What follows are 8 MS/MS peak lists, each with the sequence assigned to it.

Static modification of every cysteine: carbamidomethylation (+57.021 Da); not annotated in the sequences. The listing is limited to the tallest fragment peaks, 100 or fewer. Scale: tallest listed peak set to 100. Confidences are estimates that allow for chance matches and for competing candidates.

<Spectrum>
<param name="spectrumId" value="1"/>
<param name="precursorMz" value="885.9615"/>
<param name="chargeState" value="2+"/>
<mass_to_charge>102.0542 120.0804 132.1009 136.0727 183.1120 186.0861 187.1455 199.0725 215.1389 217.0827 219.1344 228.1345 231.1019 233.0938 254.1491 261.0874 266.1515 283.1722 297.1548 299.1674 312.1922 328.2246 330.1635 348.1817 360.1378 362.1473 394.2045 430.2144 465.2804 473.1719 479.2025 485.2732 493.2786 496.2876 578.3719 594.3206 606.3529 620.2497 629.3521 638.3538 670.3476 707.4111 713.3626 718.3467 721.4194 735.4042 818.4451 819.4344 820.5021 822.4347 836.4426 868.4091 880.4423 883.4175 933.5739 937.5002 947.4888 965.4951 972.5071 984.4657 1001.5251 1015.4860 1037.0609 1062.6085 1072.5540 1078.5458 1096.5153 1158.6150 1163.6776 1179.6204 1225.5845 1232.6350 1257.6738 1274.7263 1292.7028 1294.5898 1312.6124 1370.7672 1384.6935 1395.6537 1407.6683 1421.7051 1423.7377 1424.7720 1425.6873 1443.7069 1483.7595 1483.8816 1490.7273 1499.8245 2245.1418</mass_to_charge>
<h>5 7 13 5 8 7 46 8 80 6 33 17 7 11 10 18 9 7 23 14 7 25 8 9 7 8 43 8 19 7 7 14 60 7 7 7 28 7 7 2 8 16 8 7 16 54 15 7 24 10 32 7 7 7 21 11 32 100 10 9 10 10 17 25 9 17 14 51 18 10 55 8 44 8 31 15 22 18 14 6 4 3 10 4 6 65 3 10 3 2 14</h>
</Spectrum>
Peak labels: 132.1009: y1 +L, 219.1344: y2 +S, 348.1817: y3 +E, 1443.7069: y13, 215.1389: b2 +TL, 328.2246: b3 +I, 721.4194: b7, 820.5021: b8 +V, 933.5739: b9 +L, 1062.6085: b10 +E, 1163.6776: b11 +T, 1292.7028: b12 +E, 1423.7377: b13 +M, 330.1635: y3-H2O, 1425.6873: y13-H2O, 187.1455: a2, 266.1515: internal PPA, 297.1548: internal PAQ, 360.1378: internal ETE, 493.2786: internal PPAQV, 638.3538: internal PAQVLE, 102.0542: imm E
Interpretation: TLIPPAQVLETEMESL, almost certain, 99%

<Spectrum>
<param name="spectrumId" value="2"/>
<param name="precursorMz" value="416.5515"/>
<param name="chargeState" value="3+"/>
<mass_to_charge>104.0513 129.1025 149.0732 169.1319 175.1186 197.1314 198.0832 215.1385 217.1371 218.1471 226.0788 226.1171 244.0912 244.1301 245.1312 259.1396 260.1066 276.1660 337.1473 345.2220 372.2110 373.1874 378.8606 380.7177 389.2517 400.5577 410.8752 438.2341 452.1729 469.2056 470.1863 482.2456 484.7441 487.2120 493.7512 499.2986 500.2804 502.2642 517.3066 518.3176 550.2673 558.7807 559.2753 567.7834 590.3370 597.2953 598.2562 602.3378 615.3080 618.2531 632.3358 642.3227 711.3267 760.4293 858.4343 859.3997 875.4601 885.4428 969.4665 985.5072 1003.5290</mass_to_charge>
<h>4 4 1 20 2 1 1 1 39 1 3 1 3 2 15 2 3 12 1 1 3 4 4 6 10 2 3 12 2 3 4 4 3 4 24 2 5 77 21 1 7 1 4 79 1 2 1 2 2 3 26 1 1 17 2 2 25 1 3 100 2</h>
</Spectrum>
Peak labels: 175.1186: y1 +R, 276.1660: y2 +T, 389.2517: y3 +L, 517.3066: y4 +Q, 632.3358: y5 +D, 760.4293: y6 +K, 380.7177: y6++, 875.4601: y7 +D, 438.2341: y7++, 1003.5290: y8 +Q, 502.2642: y8++, 567.7834: y9++ +M, 245.1312: b2 +LM, 373.1874: b3 +Q, 859.3997: b7, 259.1396: y2-NH3, 499.2986: y4-H2O, 500.2804: y4-NH3, 615.3080: y5-NH3, 372.2110: y6-NH3++, 858.4343: y7-NH3, 985.5072: y8-H2O, 493.7512: y8-NH3++, 558.7807: y9-H2O++, 559.2753: y9-NH3++, 217.1371: a2, 410.8752: precursor-NH3+++, 215.1385: internal LT, 244.0912: internal QD, 244.1301: internal DK, 260.1066: internal MQ, 487.2120: internal QDKD, 104.0513: imm M
Interpretation: LMQDKDQLTR, almost certain, 99%

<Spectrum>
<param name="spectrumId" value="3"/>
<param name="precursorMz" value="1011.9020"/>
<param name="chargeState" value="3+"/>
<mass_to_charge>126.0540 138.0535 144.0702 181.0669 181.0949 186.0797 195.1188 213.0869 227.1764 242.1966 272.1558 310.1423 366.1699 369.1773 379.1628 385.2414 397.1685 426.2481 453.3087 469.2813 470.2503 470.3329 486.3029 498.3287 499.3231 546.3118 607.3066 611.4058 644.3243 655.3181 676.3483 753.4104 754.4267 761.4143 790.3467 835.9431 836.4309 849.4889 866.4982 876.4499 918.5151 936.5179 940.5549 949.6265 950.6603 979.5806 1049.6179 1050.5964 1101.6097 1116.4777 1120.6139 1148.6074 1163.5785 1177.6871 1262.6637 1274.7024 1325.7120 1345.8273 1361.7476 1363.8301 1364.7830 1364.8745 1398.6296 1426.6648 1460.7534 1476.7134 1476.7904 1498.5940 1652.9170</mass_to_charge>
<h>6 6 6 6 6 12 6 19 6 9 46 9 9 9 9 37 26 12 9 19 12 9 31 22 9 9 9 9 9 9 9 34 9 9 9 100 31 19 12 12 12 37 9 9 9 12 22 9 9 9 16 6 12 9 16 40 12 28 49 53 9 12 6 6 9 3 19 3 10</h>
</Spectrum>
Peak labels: 486.3029: y4, 849.4889: y7 +TYV, 936.5179: y8 +S, 1049.6179: y9 +L, 1120.6139: y10 +A, 1274.7024: y12 +PG, 1361.7476: y13 +S, 1476.7904: y14 +D, 835.9431: y16++ +PP, 272.1558: b3 +SIA, 385.2414: b4 +I, 498.3287: b5 +L, 611.4058: b6 +L, 949.6265: b9 +KPL, 1363.8301: b13, 469.2813: y4-NH3, 918.5151: y8-H2O, 1345.8273: b13-H2O, 470.3329: a5, 213.0869: internal PD, 227.1764: internal IL, 310.1423: internal PPD, 397.1685: internal PPDS
Interpretation: SIAILLKPLPESTPPDSPGALSTYVPTLR, almost certain, 99%

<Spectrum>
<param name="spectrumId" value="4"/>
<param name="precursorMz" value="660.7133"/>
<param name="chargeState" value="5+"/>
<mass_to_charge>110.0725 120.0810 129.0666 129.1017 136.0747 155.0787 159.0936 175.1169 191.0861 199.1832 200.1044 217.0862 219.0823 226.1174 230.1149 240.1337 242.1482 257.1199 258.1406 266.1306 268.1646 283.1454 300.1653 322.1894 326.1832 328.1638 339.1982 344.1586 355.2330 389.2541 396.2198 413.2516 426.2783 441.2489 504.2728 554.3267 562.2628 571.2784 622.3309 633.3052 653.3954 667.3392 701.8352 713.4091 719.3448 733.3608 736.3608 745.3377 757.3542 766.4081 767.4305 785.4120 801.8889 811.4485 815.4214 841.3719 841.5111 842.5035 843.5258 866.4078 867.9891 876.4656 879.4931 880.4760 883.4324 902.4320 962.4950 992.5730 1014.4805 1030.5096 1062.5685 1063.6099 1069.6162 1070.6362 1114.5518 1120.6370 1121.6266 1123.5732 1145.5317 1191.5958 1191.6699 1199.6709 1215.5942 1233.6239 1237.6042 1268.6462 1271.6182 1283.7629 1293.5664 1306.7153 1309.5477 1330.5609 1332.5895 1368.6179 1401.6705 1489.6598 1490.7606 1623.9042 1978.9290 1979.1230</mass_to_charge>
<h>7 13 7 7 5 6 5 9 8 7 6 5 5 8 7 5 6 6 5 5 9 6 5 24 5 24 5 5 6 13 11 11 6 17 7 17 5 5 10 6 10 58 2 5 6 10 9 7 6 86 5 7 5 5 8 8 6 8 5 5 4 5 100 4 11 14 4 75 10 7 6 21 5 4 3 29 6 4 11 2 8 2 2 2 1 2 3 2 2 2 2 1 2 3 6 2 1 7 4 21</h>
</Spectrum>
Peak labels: 175.1169: y1 +R, 322.1894: y2 +F, 622.3309: y5 +GKD, 736.3608: y6 +N, 883.4324: y7 +F, 1030.5096: y8 +F, 1145.5317: y9 +D, 701.8352: y11++ +AW, 1489.6598: y12 +S, 745.3377: y12++, 219.0823: b2 +SM, 902.4320: b8, 801.8889: b14++, 633.3052: b17+++ +HAS, 757.3542: b20+++ +AWD, 719.3448: y6-NH3, 866.4078: y7-NH3, 191.0861: a2, 110.0725: imm H, 120.0810: imm F, 159.0936: imm W
Interpretation: SMLEKPTDGREVVCHASAWDFFNGKDFR, highly likely, 90%

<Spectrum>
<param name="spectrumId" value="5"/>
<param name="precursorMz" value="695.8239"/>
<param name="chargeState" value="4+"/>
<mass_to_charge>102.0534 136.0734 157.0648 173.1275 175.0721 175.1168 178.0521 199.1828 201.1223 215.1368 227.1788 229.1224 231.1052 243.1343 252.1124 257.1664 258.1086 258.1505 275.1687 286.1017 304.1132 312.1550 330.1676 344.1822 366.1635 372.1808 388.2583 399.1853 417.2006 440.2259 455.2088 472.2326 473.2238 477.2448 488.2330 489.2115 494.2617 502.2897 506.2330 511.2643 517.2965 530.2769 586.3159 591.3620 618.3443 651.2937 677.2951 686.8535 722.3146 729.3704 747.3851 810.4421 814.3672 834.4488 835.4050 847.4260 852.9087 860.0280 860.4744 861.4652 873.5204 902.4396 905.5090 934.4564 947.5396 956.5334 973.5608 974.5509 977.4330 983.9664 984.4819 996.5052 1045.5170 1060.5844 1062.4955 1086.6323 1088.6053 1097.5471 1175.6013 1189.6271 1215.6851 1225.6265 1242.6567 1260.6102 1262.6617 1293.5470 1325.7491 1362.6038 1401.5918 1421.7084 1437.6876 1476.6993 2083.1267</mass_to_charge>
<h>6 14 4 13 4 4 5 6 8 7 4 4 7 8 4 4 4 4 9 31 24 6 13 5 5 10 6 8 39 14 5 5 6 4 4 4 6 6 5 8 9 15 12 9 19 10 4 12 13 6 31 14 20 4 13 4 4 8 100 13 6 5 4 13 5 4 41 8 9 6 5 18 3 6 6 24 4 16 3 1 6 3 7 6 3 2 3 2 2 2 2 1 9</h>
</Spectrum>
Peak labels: 175.1168: y1 +R, 511.2643: y4 +AHQ, 810.4421: y6 +WL, 996.5052: y8 +GE, 1097.5471: y9 +T, 1260.6102: y10 +Y, 1476.6993: y12 +DT, 902.4396: y15++ +VNN, 983.9664: y16++ +Y, 488.2330: b5, 651.2937: b6 +Y, 814.3672: b7 +Y, 977.4330: b8 +Y, 489.2115: b8++, 1401.5918: b12-H2O, 136.0734: imm Y
Interpretation: HGHGVYYYVNNDTYTGEWLAHQR, highly likely, 90%

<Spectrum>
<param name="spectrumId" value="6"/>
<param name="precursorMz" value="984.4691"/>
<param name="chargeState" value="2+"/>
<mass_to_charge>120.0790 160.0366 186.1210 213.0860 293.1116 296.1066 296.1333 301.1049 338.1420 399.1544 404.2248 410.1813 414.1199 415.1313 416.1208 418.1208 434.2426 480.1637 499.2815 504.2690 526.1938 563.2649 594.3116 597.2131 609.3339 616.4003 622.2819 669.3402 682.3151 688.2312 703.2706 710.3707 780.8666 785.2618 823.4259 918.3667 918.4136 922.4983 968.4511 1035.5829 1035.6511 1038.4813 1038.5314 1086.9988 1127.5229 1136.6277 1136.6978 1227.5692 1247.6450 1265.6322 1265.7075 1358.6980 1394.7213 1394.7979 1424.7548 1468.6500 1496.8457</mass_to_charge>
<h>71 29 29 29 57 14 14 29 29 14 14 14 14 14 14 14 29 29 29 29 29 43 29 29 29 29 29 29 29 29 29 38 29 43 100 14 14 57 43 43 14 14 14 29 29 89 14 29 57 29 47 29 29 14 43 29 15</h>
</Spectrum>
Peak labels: 823.4259: y7, 922.4983: y8 +V, 1035.5829: y9 +L, 1136.6277: y10 +T, 1394.7213: y12 +EE, 703.2706: b6, 120.0790: imm F
Interpretation: LNEGCEETLVLFETGTR, highly likely, 90%

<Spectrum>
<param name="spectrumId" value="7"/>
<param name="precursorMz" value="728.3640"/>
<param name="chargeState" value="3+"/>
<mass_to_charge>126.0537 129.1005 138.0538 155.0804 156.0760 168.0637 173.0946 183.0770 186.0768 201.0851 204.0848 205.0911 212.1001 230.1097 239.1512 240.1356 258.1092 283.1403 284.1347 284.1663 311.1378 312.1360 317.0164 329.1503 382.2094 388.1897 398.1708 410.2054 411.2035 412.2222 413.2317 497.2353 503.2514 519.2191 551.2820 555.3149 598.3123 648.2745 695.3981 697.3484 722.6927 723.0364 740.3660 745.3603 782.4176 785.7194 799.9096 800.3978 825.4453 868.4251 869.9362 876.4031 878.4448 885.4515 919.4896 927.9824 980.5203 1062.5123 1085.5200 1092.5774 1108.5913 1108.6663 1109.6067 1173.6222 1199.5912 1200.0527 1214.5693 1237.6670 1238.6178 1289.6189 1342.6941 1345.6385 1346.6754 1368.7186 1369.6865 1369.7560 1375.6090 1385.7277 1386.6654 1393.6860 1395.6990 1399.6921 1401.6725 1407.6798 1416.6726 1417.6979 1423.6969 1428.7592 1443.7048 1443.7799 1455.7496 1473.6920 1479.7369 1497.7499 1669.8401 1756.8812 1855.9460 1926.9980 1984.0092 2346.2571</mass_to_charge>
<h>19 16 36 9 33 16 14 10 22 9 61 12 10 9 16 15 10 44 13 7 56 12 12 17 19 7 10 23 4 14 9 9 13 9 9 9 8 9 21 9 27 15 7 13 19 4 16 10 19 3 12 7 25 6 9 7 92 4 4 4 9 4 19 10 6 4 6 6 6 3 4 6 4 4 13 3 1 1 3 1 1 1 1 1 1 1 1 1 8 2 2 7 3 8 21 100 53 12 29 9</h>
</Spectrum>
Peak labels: 156.0760: y1 +H, 284.1663: y2 +K, 412.2222: y3 +Q, 782.4176: y7, 980.5203: y9 +PT, 1108.5913: y10 +K, 1237.6670: y11 +E, 1368.7186: y12 +M, 878.4448: y16++, 927.9824: y17++ +V, 201.0851: b2 +EA, 258.1092: b3 +G, 329.1503: b4 +A, 1401.6725: b14, 1479.7369: y13-NH3, 740.3660: y13-NH3++, 869.9362: y16-NH3++, 183.0770: b2-H2O, 311.1378: b4-H2O, 410.2054: b5-H2O, 497.2353: b6-H2O, 173.0946: a2, 230.1097: a3, 722.6927: precursor-NH3+++
Interpretation: EAGAVSATQMEKPTSPSVQKH, almost certain, 99%

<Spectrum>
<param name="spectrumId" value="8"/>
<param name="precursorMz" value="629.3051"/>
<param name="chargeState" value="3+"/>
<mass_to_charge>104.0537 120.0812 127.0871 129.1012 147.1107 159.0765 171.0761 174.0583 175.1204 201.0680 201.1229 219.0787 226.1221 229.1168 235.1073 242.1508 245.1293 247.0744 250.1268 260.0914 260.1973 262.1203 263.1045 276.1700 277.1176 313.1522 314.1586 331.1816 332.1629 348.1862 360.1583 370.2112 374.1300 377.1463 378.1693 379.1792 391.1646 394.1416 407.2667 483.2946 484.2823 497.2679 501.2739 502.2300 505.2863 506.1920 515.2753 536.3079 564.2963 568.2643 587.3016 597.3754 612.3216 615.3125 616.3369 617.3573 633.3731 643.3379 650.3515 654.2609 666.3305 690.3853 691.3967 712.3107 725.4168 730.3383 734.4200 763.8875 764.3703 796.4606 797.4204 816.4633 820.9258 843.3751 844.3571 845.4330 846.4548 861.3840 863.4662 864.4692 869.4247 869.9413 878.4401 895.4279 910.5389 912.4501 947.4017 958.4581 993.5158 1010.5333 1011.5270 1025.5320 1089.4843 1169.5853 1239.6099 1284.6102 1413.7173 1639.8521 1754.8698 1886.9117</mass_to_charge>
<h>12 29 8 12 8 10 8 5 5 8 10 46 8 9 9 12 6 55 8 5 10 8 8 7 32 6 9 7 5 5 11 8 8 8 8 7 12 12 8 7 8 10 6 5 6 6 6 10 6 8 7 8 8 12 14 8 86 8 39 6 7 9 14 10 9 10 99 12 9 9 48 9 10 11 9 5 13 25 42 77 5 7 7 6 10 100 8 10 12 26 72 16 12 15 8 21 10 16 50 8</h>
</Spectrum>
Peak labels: 147.1107: y1 +K, 260.1973: y2 +L, 407.2667: y3 +F, 536.3079: y4 +E, 650.3515: y5 +N, 797.4204: y6 +F, 912.4501: y7 +D, 1025.5320: y8 +I, 1169.5853: y10 +GS, 1284.6102: y11 +D, 763.8875: y13++ +NK, 1639.8521: y14 +L, 1754.8698: y15 +D, 247.0744: b2 +MD, 360.1583: b3 +L, 861.3840: b8, 1089.4843: b10 +ID, 129.1012: y1-H2O, 895.4279: y7-NH3, 869.4247: y15-NH3++, 843.3751: b8-H2O, 844.3571: b8-NH3, 219.0787: a2, 332.1629: a3, 377.1463: internal DFN, 391.1646: internal FNE, 506.1920: internal DFNE, 104.0537: imm M, 120.0812: imm F
Interpretation: MDLNKDGSIDFNEFLK, almost certain, 99%

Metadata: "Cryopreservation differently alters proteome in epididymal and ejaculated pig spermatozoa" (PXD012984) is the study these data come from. The sample was obtained from Sus scrofa domesticus. Sample details: material: spermatozoa. The peptides result from digestion with trypsin. MS used: TripleTOF 5600.